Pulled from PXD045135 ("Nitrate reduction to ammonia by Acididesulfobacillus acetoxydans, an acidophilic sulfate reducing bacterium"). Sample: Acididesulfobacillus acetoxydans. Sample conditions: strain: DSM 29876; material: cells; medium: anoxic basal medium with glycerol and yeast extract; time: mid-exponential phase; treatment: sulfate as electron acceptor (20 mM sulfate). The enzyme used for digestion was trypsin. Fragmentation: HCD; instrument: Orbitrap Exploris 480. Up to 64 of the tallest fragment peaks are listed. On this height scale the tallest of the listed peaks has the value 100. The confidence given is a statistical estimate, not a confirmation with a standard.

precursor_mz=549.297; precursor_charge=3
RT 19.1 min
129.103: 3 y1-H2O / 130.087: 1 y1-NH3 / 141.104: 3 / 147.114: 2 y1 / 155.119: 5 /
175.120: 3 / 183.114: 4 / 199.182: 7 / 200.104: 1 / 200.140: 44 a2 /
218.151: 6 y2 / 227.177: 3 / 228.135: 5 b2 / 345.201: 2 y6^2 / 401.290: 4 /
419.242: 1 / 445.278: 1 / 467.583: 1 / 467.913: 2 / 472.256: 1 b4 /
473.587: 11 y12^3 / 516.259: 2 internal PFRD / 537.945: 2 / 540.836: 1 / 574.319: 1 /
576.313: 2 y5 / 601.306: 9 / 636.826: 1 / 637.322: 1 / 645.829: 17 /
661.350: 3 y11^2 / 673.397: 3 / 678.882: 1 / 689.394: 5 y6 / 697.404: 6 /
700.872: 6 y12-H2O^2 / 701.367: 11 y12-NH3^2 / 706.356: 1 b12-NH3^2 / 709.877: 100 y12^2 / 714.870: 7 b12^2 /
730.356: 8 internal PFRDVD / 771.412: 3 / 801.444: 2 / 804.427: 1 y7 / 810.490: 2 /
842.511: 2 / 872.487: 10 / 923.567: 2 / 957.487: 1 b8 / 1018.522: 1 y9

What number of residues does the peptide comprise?
14 residues.

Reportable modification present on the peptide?
Negative.

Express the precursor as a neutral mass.
It comes to 1644.869 Da, via (m/z − 1.00728) × 3.

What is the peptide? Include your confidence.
{"NIPFRDVDISRDAK": "firm, 99%"}
Probable co-eluting peptide: VRQVVDLIR, charge 2, m/z 549.35; its peaks: 175.120 is y1, 401.290 is y3, 697.404 is b6, 810.490 is b7, 842.511 is y7, 923.567 is b8